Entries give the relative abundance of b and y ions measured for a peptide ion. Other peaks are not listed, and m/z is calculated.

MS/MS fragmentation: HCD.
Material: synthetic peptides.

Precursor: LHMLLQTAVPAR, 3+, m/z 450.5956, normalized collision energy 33
172.108	13	y3++
175.119	100	y1
246.156	5	y2
251.150	29	b2
343.209	75	y3
382.191	41	b3
442.277	36	y4
495.275	30	b4
513.314	26	y5
608.359	23	b5
614.362	28	y6
736.417	7	b6

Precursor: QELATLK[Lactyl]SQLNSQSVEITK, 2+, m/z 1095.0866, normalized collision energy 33
147.113	15	y1
248.160	32	y2
258.108	64	b2
361.245	17	y3
371.193	54	b3
442.230	11	b4
490.287	36	y4
543.277	16	b5
589.356	7	y5
656.361	7	b6
676.388	39	y6
804.446	10	y7
891.478	25	y8
1005.521	31	y9
1118.605	35	y10
1246.664	25	y11
1333.696	100	y12
1533.812	65	y13
1646.896	29	y14
1747.944	14	y15
1818.981	10	y16

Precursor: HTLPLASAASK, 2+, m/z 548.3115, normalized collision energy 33
147.113	19	y1
234.145	29	y2
239.114	79	b2
305.182	15	y3
324.190	4	y7++
352.198	16	b3
360.706	2	b7++
372.716	5	y8++
376.219	8	y4
396.224	5	b8++
463.251	16	y5
534.288	12	y6
562.335	3	b5
633.372	4	b6
647.372	6	y7
720.404	4	b7
744.425	100	y8
791.441	5	b8
857.509	54	y9
862.478	6	b9
949.510	3	b10
958.557	30	y10

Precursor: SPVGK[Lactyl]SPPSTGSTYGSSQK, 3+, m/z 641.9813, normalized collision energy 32
147.113	88	y1
185.092	52	b2
225.121	6	y4++
275.171	22	y2
284.160	35	b3
314.669	28	b6++
335.164	2	y6++
363.195	9	b7++
411.721	20	b8++
429.204	5	y8++
449.235	29	y4
455.237	5	b9++
506.257	78	y5
534.272	37	b11++
541.298	29	b5
577.788	11	b12++
628.330	100	b6
648.807	2	y13++
669.320	82	y6
725.383	8	b7
738.354	2	b15++
770.368	41	y7
857.400	33	y8
909.468	17	b9
914.421	51	y9
1015.469	1	y10
1067.537	1	b11
1102.501	6	y11
1154.569	12	b12
1199.554	5	y12

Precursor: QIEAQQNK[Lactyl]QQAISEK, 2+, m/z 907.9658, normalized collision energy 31
147.113	34	y1
242.150	24	b2
276.155	16	y2
363.187	100	y3
371.193	23	b3
442.230	12	b4
476.271	24	y4
547.309	32	y5
570.288	5	b5
623.325	5	y10++
670.334	10	b11++
675.367	17	y6
803.426	13	y7
1003.542	10	y8
1012.506	5	b8
1117.585	22	y9
1140.564	1	b9
1245.643	18	y10
1339.660	4	b11
1373.702	8	y11
1444.739	13	y12
1573.782	16	y13

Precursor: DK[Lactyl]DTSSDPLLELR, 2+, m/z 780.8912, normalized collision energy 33
175.119	14	y1
288.203	19	y2
316.150	32	b2
370.737	1	y6++
417.246	12	y3
431.177	24	b3
530.330	7	y4
532.225	5	b4
619.257	1	b5
643.414	1	y5
706.289	1	b6
740.466	100	y6
821.316	1	b7
855.493	11	y7
942.525	20	y8
1029.557	31	y9
1031.453	1	b9
1130.605	31	y10
1144.537	1	b10
1245.632	50	y11

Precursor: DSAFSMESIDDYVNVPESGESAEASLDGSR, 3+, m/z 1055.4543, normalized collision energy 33
175.119	21	y1
203.066	6	b2
262.151	4	y2
274.103	15	b3
319.172	61	y3
421.172	6	b4
434.199	9	y4
508.204	6	b5
547.283	7	y5
634.315	21	y6
705.353	27	y7
746.332	30	y15++
834.395	17	y8
905.432	26	y9
992.464	33	y10
1121.507	7	y11
1178.528	25	y12
1265.560	35	y13
1394.603	12	y14
1491.656	100	y15

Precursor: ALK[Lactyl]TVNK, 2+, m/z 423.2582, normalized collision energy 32
147.113	19	y1
185.128	26	b2
261.156	27	y2
331.198	15	y5++
350.205	1	b6++
360.224	13	y3
385.245	11	b3
387.740	22	y6++
461.272	42	y4
486.292	3	b4
661.388	100	y5
774.472	8	y6

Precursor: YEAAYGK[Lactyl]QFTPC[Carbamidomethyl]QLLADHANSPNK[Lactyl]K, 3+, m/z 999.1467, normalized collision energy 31
147.113	9	y1
293.113	73	b2
347.229	16	y2
364.150	100	b3
435.187	53	b4
461.272	5	y3
484.251	4	y8++
541.765	1	y9++
558.325	35	y4
565.761	3	b9++
577.283	12	y10++
598.251	10	b5
645.357	18	y5
655.272	3	b6
690.367	3	y12++
754.397	3	y13++
759.400	10	y6
808.856	1	b13++
830.437	11	y7
882.939	7	y15++
967.496	11	y8
1071.026	3	y18++
1082.522	5	y9
1130.515	5	b9
1153.560	16	y10
1171.084	1	y19++
1199.595	6	y20++
1231.563	6	b10
1266.644	13	y11
1268.084	1	b22++
1281.126	1	y21++
1325.106	2	b23++
1352.163	5	y23++
1379.728	3	y12
1729.789	2	b14
1764.870	1	y15

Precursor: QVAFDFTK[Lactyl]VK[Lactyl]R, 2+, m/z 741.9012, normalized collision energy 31
175.119	54	y1
228.134	68	b2
299.171	43	b3
375.235	27	y2
461.771	4	y6++
474.303	28	y3
505.253	2	b8++
628.338	2	y9++
674.420	28	y4
708.335	1	b6
775.467	50	y5
922.536	47	y6
1037.563	89	y7
1108.567	2	b9
1184.631	59	y8
1255.668	100	y9
1354.737	6	y10

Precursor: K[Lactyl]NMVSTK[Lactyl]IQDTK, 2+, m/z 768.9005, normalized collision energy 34
147.113	22	y1
248.160	21	y2
315.166	100	b2
363.187	13	y3
446.207	72	b3
491.246	35	y4
545.275	7	b4
604.330	28	y5
804.446	13	y6
905.494	26	y7
992.526	86	y8
1091.594	44	y9
1222.635	27	y10
1336.678	16	y11